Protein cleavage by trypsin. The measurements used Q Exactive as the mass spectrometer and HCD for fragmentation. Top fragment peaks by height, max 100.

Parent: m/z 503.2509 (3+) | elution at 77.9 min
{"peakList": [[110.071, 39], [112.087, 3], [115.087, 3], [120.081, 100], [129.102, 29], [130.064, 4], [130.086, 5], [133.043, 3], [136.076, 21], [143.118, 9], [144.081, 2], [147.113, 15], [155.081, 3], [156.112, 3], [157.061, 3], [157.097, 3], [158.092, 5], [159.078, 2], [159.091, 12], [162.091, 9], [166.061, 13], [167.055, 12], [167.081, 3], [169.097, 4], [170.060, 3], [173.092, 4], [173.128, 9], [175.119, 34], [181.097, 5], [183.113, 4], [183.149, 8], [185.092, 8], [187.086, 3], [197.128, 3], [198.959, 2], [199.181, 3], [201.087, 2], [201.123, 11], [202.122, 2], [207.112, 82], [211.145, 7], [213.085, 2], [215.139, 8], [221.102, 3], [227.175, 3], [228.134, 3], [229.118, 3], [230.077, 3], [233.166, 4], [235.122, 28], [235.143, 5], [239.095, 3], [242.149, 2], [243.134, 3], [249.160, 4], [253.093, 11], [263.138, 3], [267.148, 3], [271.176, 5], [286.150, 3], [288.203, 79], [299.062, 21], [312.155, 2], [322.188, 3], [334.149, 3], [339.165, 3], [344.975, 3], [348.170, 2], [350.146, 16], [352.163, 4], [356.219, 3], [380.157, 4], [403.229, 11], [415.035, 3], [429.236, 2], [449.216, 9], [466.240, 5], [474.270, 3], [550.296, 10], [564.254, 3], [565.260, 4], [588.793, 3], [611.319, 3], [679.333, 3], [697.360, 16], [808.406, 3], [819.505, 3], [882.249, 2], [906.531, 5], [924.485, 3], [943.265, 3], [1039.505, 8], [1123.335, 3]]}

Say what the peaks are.
- y1 +R, 175.119
- y2 +L, 288.203
- y3 +D, 403.229
- y3++, 202.122
- y4 +F, 550.296
- y5 +F, 697.360
- y7 +VQ, 924.485
- y8 +D, 1039.505
- y9++ +H, 588.793
- y1-NH3, 158.092
- y2-NH3, 271.176
- y6-NH3, 808.406
- a2, 207.112
- internal-DL-CO, 201.123
- internal-VQ, 228.134
- internal-DL, 229.118
- internal-HD, 253.093
- internal-PHD, 350.146
- internal-HDV, 352.163
- internal-PHDV, 449.216
- H immonium, 110.071
- R-NH3 immonium, 112.087
- F immonium, 120.081

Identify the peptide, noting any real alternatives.
SFPHDVQFFDLR
Confidence: confident

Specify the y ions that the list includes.
y1, y2, y3, y4, y5, y7, y8 and y9.

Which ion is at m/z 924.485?
Assignment for m/z 924.485: y7, i.e. the last 7 residues (VQFFDLR), charge 1+.

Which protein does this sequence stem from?
Chaperone Ric-8A (RIC8A, Q9NPQ8), residues 155 to 166.